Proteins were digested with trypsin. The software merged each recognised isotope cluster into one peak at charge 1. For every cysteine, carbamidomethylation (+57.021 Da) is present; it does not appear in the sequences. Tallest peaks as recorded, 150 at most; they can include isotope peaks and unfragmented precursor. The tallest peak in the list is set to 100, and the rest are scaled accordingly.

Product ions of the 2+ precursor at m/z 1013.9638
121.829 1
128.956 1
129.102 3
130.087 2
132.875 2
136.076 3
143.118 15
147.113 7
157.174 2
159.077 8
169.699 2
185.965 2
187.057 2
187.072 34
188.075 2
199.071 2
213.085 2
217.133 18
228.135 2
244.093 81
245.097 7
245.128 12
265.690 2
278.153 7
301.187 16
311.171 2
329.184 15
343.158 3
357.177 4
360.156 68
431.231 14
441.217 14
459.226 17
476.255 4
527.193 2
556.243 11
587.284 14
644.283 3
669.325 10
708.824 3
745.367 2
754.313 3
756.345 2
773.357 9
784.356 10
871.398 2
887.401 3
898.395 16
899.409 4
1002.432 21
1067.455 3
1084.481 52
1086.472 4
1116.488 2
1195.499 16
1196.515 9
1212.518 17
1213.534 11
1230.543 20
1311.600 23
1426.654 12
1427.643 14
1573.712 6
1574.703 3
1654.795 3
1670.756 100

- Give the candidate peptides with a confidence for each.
  DAGIPFDVQWNDIDYMK
Certainty: very strong

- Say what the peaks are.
  147.113 is y1, 278.153 is y2, 441.217 is y3, 556.243 is y4, 669.325 is y5, 784.356 is y6, 898.395 is y7, 1084.481 is y8, 1311.600 is y10, 1573.712 is y12, 1670.756 is y13, 187.072 is b2, 244.093 is b3, 357.177 is b4, 129.102 is y1-H2O, 130.087 is y1-NH3, 1067.455 is y8-NH3, 1195.499 is y9-NH3, 159.077 is a2, 329.184 is a4, 217.133 is int. PF-CO, 228.135 is int. VQ, 245.128 is int. PF, 343.158 is int. DVQ, 360.156 is int. PFD, 459.226 is int. PFDV, 587.284 is int. PFDVQ, 773.357 is int. PFDVQW, 136.076 is Y immonium, 188.075 is b2 iso1, 245.097 is b3 iso1, 1574.703 is y12 iso1

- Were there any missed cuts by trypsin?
  No missed cleavages.

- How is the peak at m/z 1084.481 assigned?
  Ion: y8. m/z: 1084.481. Corresponds to the last 8 residues (WNDIDYMK), charge 1+.

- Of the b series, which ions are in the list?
  b2, b3 and b4.